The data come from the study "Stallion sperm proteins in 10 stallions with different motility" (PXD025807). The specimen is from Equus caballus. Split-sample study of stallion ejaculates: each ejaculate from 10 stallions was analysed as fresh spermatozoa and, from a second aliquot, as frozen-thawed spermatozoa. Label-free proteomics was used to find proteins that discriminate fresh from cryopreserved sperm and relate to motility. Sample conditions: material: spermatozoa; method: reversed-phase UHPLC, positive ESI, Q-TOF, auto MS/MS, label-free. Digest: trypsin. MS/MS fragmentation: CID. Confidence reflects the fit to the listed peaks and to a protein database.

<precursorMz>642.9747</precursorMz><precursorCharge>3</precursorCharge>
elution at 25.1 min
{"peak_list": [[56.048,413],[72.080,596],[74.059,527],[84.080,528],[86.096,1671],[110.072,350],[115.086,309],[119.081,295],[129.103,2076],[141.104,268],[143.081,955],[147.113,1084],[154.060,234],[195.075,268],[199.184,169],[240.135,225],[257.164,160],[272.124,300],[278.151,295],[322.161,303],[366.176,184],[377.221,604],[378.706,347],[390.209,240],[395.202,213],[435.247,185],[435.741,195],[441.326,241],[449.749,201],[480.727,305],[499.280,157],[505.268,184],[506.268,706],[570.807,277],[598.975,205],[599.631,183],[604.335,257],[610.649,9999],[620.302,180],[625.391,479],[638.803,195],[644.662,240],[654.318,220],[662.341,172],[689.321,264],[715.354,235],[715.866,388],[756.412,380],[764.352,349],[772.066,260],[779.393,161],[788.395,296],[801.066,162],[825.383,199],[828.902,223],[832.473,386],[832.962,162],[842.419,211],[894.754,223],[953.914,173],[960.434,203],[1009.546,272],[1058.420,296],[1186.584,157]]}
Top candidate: AAEKGYS[+79.9663]VGDLLHEVMK
Estimated probability: 99%
PTMs: phosphorylation on S7
Elemental formula: C81H132N21O29PS
Calculated mass: 1925.8958 Da
Error: +3.3 ppm
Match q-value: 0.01
Species: Equus caballus
Assigned peaks:
mz,ion
72.080,Imm-V
74.059,y1++
84.080,Imm-K-NH3
86.096,Imm-L/I
110.072,Imm-H
115.086,a2+
129.103,y1-H2O+
143.081,b2+
147.113,y1+
272.124,b3+
278.151,y2+
322.161,y5++
366.176,int. HEV
377.221,y3+
378.706,y6++
435.247,y7++
480.727,b10-H3PO4++
506.268,y4+
570.807,y10++
620.302,b6+
662.341,b13-H3PO4++
689.321,b7-H3PO4+
715.354,y13-H3PO4++
756.412,y6+
764.352,y13++
788.395,b8-H3PO4+
825.383,b15++
960.434,b10-H3PO4+
1058.420,b10+